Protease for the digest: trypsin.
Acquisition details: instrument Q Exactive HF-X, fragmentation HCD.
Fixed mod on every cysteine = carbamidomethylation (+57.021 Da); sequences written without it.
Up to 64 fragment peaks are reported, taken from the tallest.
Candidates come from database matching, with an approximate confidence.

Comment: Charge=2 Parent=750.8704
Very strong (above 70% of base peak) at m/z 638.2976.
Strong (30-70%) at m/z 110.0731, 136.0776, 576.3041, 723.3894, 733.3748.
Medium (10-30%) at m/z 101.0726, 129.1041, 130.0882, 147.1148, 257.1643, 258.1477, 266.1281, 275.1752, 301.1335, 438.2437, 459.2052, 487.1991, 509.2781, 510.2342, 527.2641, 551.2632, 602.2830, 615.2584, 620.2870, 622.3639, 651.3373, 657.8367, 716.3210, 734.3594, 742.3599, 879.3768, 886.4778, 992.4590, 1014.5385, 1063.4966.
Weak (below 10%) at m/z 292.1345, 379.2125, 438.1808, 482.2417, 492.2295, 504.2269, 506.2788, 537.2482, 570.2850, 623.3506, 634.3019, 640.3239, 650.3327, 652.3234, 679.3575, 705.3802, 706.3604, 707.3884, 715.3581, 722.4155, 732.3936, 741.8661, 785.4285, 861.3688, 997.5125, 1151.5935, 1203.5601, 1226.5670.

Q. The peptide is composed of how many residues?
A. It has 12 residues.

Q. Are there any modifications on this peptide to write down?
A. None.

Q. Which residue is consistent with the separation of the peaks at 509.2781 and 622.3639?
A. A difference of 113.0858 is observed; it matches leucine or isoleucine (L/I), residue mass 113.0841.

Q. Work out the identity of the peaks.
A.
ion	m/z
y1+ +K	147.1148
y2+ +Q	275.1752
y3+ +Y	438.2437
y4+ +A	509.2781
y5+ +L	622.3639
y6+ +Y	785.4285
y7+ +T	886.4778
y8+ +Q	1014.5385
y9+ +H	1151.5935
y9++	576.3041
y10++ +Y	657.8367
b4+	487.1991
b5+ +Q	615.2584
b7+ +TY	879.3768
b8+ +L	992.4590
b9+ +A	1063.4966
b10+ +Y	1226.5670
y1-H2O+	129.1041
y1-NH3+	130.0882
y2-H2O+	257.1643
y2-NH3+	258.1477
y8-NH3+	997.5125
b7-H2O+	861.3688
a4+	459.2052
precursor-H2O++	741.8661
precursor-NH3++	742.3599
int HQ	266.1281
int YQ	292.1345
int YH	301.1335
imm Q	101.0726
imm H	110.0731
imm Y	136.0776

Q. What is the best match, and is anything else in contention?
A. ADYHQTYLAYQK
Est. probability: 99%
Other possibilities: none in contention

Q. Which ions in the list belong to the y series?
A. y1, y2, y3, y4, y5, y6, y7, y8, y9 and y10.

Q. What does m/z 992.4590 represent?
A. mz=992.4590; ion=b8+; description=the first 8 residues (ADYHQTYL), charge 1+